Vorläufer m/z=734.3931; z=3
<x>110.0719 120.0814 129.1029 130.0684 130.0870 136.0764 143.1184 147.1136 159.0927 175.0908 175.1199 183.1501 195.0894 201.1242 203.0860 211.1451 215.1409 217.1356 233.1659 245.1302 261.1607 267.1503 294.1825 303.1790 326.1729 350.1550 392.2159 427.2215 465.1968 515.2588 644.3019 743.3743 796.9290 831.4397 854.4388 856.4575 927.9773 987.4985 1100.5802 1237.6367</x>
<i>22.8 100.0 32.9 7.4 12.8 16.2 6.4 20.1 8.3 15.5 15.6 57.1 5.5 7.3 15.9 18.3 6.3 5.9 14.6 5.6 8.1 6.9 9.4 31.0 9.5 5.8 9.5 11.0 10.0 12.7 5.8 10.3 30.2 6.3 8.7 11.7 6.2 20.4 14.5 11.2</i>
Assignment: PITDLPLDVHLMIVEPDQR 99%
Chemical formula: C98H161N25O30S
Theoretical neutral mass: 2200.1562 Da
Precursor error: +0.6 ppm
Backbone bonds with an ion: 12 of 18
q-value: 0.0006
Measured neutral mass: 2200.157 Da
Peak assignments:
- 175.12: y1
- 303.18: y2
- 515.26: y4
- 644.30: y5
- 743.37: y6
- 856.46: y7
- 987.50: y8
- 1100.58: y9
- 1237.64: y10
- 831.44: y14++
- 211.15: b2
- 427.22: b4
- 294.18: b3-H2O
- 183.15: a2
- 215.14: IT internal
- 326.17: DLP internal
- 110.07: H immonium

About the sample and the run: The digesting enzyme was trypsin. Fragmentation technique: HCD.